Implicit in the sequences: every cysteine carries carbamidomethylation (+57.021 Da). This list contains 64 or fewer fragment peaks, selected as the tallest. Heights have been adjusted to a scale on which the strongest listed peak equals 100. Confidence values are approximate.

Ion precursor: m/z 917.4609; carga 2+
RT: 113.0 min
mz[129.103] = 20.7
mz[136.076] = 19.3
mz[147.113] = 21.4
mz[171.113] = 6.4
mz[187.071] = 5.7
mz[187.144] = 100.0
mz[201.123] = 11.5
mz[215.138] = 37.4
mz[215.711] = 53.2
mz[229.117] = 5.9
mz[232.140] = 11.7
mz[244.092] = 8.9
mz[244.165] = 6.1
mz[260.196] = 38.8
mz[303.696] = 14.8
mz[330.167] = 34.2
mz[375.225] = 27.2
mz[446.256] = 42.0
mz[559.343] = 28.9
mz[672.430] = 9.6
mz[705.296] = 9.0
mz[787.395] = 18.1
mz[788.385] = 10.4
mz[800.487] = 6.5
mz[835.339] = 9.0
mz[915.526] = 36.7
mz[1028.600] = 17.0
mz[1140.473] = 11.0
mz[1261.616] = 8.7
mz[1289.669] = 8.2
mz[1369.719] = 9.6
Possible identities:
  TIDAGSNM[Oxidation]LDQLLADLK: probable, 90%
PTMs: oxidation on M8
Formula: C77H132N20O29S
Monoisotopic mass: 1832.9190 Da
Precursor mass error: -6.4 ppm
Bonds covered: 12 of 16
From protein: Alanine--tRNA ligase (alaS, Q8CWY0)
Protein positions: 366-382
Precursor neutral mass: 1832.907 Da
Residues whose order the peaks leave open: T1-I2, A4-S6, N7-M8
Ion assignments:
129.103: y1-H2O+
147.113: y1+
187.071: DA internal
187.144: a2+
201.123: ID-CO internal
215.138: b2+
229.117: ID internal
244.092: DQ internal
260.196: y2+
330.167: b3+
375.225: y3+
446.256: y4+
559.343: y5+
672.430: y6+
800.487: y7+
915.526: y8+
1028.600: y9+
1289.669: y11+

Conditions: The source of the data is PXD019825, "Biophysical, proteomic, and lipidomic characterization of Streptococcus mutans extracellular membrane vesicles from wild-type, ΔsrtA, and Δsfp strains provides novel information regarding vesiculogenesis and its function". organism=Streptococcus mutans serotype C. Sample details: material: cytoplasmic membrane; medium: Terleckyj defined medium; genotype: srtA deletion. The peptides come from proteins digested with trypsin. Tandem mass spectra were obtained on Q Exactive HF.